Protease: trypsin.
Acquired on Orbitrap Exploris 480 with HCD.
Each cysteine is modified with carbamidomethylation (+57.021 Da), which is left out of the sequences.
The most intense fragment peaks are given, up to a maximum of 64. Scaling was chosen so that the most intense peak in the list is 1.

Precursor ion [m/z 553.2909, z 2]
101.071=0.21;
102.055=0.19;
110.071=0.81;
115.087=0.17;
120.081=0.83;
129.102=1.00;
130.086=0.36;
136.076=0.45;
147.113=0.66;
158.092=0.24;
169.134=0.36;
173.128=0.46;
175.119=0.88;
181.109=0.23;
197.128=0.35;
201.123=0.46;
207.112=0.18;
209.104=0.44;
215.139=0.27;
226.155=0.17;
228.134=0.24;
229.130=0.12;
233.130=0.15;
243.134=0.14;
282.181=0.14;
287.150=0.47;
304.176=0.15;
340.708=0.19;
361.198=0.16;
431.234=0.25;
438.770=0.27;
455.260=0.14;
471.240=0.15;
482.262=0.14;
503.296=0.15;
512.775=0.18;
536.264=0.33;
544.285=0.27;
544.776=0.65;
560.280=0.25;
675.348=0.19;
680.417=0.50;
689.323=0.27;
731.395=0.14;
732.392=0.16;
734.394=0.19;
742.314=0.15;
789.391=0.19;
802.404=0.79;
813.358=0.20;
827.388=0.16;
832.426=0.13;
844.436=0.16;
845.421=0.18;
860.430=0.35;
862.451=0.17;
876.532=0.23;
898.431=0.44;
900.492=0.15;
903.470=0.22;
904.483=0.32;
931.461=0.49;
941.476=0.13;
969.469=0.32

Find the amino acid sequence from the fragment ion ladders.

Precursor m/z 553.2909 at 2+ works out to 1104.567 Da neutral mass.

The y series goes from the C-terminus, and its starting value is water plus a proton (19.018):
y1 175.119: +156.101 = R
y 431.234: +256.115 = a gap consistent with Q + Q
y 560.280: +129.046 = E
y 689.323: +129.043 = E
y 802.404: +113.081 = L/I
Gap from the last y ion to MH+: 303.17 = possibly F + R (order not shown)

b series from the N-terminal end, starting value H+ (1.007):
b2 304.176: +303.169 = possibly F + R (order not shown)
b 675.348: +371.172 = a gap (residues unknown)
b 789.391: +114.043 = N
b 860.430: +71.039 = A
b 931.461: +71.031 = A
Whole peptide (MH+, less water) minus the last b ion: 156.10 = R

These singly charged ions give only part of the sequence: [303.169 Da]LEENAAR. Any L could be I.

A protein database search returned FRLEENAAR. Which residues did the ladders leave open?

FR weighs 303.170, for the gap of 303.169.
The whole peptide comes to 1104.568 Da, against 1104.567 measured.

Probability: 0.99
Assignments: imm(E) = 102.055, imm(F) = 120.081, y1-NH3 = 158.092, y1 = 175.119, y2-NH3 = 229.130, b2-NH3 = 287.150, b2 = 304.176, y4 = 431.234, y8-NH3 2+ = 471.240, parent-H2O 2+ = 544.285, parent-NH3 2+ = 544.776, y5 = 560.280, b5 = 675.348, y6 = 689.323, b6 = 789.391, y7 = 802.404, b7 = 860.430, a8 = 903.470, b8 = 931.461, y8-NH3 = 941.476